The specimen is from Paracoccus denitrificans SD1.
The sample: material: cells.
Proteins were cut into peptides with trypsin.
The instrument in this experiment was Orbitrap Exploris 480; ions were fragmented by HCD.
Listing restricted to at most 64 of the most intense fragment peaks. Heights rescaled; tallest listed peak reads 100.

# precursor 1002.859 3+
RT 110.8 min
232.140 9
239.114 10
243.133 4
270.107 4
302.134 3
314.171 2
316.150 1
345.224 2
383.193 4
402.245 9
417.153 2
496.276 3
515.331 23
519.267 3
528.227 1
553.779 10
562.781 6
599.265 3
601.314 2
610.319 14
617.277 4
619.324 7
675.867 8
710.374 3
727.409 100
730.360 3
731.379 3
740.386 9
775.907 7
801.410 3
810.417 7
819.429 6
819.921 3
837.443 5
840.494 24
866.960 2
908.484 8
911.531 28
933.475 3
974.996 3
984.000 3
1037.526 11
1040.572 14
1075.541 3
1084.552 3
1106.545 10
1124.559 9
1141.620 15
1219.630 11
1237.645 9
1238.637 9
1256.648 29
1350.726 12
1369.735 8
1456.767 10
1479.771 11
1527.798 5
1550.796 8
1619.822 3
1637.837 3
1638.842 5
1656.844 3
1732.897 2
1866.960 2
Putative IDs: {"THPLTSSLAESLLEASLDTEALPDLGIGR": "confident, 99%"}
Molecular formula: C130H216N34O47
Monoisotopic mass: 3005.5557 Da
Share of listed intensity explained: 94%
Bond coverage: 20 of 28
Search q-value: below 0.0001
Measured neutral mass: 3005.555 Da
Order not shown by the fragments: T1-H2, P3-L8, P23-D24, G28-R29
Fragment ions: y2 at 232.14, b2 at 239.11, internal-LE at 243.13, internal-TEA at 302.13, internal-LAE at 314.17, internal-SLD at 316.15, y3 at 345.22, internal-PDLG at 383.19, y4 at 402.25, internal-PDLGI at 496.28, y5 at 515.33, b10 2+ at 519.27, b11-H2O 2+ at 553.78, b11 2+ at 562.78, b12-H2O 2+ at 610.32, b12 2+ at 619.32, b13 2+ at 675.87, y7 at 727.41, b14-H2O 2+ at 731.38, b14 2+ at 740.39, b15 2+ at 775.91, b16-H2O 2+ at 810.42, b16 2+ at 819.43, y16-H2O 2+ at 819.92, b8 at 837.44, y8 at 840.49, b17-H2O 2+ at 866.96, b9 at 908.48, y9 at 911.53, b18 2+ at 933.48, b19-H2O 2+ at 975.00, b19 2+ at 984.00, b10 at 1037.53, y10 at 1040.57, b11-H2O at 1106.55, b11 at 1124.56, y11 at 1141.62, b12-H2O at 1219.63, b12 at 1237.65, y12-H2O at 1238.64, y12 at 1256.65, b13 at 1350.73, y13 at 1369.74, y14 at 1456.77, b14 at 1479.77, y15 at 1527.80, b15 at 1550.80, b16-H2O at 1619.82, b16 at 1637.84, y16-H2O at 1638.84, y16 at 1656.84, b17-H2O at 1732.90